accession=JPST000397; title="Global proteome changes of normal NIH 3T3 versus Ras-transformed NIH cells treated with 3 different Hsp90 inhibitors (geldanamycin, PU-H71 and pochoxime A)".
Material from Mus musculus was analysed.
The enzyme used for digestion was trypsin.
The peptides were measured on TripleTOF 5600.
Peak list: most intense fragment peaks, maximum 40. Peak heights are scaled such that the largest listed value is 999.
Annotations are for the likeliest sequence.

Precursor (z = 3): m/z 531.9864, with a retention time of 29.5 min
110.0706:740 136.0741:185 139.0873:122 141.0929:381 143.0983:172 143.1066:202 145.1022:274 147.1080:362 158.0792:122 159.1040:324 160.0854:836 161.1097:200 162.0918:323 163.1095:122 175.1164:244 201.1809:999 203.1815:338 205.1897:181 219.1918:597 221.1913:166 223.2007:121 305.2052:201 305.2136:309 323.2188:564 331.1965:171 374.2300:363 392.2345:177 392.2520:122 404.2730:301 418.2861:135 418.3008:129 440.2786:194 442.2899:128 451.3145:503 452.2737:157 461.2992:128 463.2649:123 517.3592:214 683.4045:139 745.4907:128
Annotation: {"y1": 175.12, "b1": 404.27, "b2": 517.36, "b4": 745.49, "immonium H": 110.07, "tag ion": 305.21}
Match: [iTRAQ8plex]-VIVEHARGPRR
Match probability: 55%
Precursor neutral mass: 1592.937 Da